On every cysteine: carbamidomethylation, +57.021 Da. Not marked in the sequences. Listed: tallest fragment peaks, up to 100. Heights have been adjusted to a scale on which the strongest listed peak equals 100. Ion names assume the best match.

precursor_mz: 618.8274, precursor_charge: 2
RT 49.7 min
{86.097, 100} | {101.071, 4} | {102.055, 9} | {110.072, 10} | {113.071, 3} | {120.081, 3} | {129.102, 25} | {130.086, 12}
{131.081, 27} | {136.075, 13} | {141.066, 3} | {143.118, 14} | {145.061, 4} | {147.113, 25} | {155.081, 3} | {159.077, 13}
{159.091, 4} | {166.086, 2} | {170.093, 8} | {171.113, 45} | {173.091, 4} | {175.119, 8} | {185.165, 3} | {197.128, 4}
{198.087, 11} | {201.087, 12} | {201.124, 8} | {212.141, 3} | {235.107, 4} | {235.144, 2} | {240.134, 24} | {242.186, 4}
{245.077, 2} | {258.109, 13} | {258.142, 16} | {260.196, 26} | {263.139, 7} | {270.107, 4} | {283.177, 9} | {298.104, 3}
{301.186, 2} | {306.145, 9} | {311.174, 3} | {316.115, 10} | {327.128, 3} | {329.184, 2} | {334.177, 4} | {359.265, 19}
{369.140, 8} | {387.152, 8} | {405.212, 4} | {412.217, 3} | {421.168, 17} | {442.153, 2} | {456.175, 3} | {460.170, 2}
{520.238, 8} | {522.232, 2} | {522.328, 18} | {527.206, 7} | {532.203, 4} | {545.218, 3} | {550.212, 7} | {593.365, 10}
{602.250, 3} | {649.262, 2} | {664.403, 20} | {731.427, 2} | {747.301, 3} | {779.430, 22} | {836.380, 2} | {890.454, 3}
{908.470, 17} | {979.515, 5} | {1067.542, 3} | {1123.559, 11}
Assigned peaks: 147.113 (y1 +K), 260.196 (y2 +L), 359.265 (y3 +V), 522.328 (y4 +Y), 593.365 (y5 +A), 664.403 (y6 +A), 779.430 (y7 +D), 908.470 (y8 +E), 979.515 (y9 +A), 1123.559 (y11 +GS), 171.113 (b2 +IG), 258.142 (b3 +S), 329.184 (b4 +A), 129.102 (y1-H2O), 130.086 (y1-NH3), 242.186 (y2-H2O), 890.454 (y8-H2O), 240.134 (b3-H2O), 311.174 (b4-H2O), 143.118 (a2), 301.186 (a4), 131.081 (int(SA-CO)), 141.066 (int(SA-H2O)), 145.061 (int(GS)), 159.077 (int(SA)), 173.091 (int(AE-CO)), 201.087 (int(AE)), 235.107 (int(AY)), 235.144 (int(YV-CO)), 245.077 (int(ED)), 258.109 (int(DAA)), 263.139 (int(YV)), 298.104 (int(AED-H2O)), 306.145 (int(AAY)), 316.115 (int(AED)), 334.177 (int(AYV)), 387.152 (int(AEDA)), 405.212 (int(AAYV)), 421.168 (int(DAAY)), 86.097 (imm(L/I)), 102.055 (imm(E)), 136.075 (imm(Y))
Possible identities:
1) IGSAEDAAYVLK, confident, 99%
Modified residues: none
Theoretical neutral mass: 1235.6398 Da
Share of listed intensity explained: 79%
Cleavages seen: 11 of 11
From protein: NAD(P) transhydrogenase subunit beta (SAMN04488557_0592, A0A1I7MWG8)
Location: 297-308
Order not shown by the fragments: none

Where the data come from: Sample: Hyphomicrobium sp. MC8b. The proteins were cleaved with trypsin. The experiment used Q Exactive HF as its mass spectrometer.